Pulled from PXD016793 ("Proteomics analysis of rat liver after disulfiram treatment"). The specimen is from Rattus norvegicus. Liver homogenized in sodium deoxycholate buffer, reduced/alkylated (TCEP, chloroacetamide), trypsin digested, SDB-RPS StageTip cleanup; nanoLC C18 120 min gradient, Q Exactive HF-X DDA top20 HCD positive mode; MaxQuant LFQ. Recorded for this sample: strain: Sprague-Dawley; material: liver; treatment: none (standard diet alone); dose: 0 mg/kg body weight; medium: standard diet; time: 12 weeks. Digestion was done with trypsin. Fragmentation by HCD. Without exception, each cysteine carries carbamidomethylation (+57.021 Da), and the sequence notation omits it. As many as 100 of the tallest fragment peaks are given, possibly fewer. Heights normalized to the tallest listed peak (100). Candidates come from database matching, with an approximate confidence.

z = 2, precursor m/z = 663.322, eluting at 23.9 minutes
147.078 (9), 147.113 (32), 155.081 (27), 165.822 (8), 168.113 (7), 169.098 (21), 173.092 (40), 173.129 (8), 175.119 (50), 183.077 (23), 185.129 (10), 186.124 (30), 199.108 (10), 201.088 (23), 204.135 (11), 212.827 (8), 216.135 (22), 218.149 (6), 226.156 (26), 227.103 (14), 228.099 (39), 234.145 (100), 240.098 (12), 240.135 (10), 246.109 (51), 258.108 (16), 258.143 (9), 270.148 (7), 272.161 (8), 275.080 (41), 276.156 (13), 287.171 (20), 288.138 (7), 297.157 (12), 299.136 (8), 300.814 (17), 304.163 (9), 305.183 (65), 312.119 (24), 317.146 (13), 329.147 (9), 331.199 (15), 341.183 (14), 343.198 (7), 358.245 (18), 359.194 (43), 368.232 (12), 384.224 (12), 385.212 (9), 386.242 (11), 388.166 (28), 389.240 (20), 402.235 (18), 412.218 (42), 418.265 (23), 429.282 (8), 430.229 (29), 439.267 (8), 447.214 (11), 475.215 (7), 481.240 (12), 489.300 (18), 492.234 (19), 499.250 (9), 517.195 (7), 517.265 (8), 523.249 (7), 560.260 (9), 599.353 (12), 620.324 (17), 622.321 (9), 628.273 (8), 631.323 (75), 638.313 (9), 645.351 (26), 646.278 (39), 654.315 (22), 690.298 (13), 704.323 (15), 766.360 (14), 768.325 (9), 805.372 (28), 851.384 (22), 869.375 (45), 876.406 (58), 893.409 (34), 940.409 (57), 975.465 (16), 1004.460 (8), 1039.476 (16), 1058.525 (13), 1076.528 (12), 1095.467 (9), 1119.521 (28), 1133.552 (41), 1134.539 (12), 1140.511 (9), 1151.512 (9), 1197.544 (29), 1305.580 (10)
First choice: KGTVATEM(+15.99)STER
Certainty: 99%
Lower-ranked matches: nothing close
Mods: oxidation on M8
Chemical formula: C52H92N16O22S
Backbone bonds with an ion: 9 of 11
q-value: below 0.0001
Protein match: Apolipoprotein B-100 (Apob, Q7TMA5)
Position in protein: 183-194
Neutral mass: 1324.629 Da
Order not shown by the fragments: E7-M8, S9-T10
Peaks accounted for: 168.11 = b2-H2O, 169.10 = b2-NH3, 175.12 = y1, 186.12 = b2, 270.15 = b3-NH3, 272.16 = TVA internal, 287.17 = b3, 304.16 = y2, 358.25 = a4, 368.23 = b4-H2O, 386.24 = b4, 439.27 = b5-H2O, 475.22 = y4-NH3, 492.23 = y4, 631.32 = parent-CH4SO(2+), 654.32 = parent-H2O(2+), 704.32 = y6-CH4SO, 768.33 = y6, 805.37 = y7-CH4SO, 869.38 = y7, 876.41 = y8-CH4SO, 940.41 = y8, 1004.46 = b10-H2O, 1039.48 = y9, 1076.53 = y10-CH4SO, 1133.55 = y11-CH4SO, 1140.51 = y10, 1151.51 = b11, 1197.54 = y11